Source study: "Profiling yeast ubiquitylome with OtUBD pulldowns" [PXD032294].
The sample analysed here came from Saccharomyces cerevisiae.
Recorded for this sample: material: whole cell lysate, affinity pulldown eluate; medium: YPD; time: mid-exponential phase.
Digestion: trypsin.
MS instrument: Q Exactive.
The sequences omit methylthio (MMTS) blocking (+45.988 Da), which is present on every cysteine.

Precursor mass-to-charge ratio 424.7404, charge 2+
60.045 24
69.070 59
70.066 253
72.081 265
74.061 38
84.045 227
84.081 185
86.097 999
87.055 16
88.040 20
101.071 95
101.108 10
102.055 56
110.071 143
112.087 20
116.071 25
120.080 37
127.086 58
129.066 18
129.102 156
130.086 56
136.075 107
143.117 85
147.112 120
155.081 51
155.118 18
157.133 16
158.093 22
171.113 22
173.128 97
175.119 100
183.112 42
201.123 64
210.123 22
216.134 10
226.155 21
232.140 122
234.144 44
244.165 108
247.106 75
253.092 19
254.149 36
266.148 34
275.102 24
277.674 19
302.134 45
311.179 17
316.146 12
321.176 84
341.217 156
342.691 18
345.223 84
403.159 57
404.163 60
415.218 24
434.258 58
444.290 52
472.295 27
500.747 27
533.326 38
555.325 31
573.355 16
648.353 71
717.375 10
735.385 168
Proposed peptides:
1) ISDVLSSK | very high
Theoretical neutral mass: 847.4651 Da
Precursor mass error: +1.4 ppm
Bonds covered: 7 of 7
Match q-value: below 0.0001
Protein's organism: Saccharomyces cerevisiae
Stretches of unproven order: none
Matched peaks: immonium L/I = 86.097, immonium V = 72.081, immonium K-NH3 = 84.081, y7 = 735.385, y1-H2O = 129.102, y1 = 147.112, a2 = 173.128, y3 = 321.176, y6 = 648.353, b2 = 201.123, y4 = 434.258, y1-NH3 = 130.086, int. SDV = 302.134, y2 = 234.144, b2-H2O = 183.112, y5 = 533.326, immonium S = 60.045, b4 = 415.218, immonium D = 88.040, b3 = 316.146, y2-H2O = 216.134, immonium K = 101.108, y7-H2O = 717.375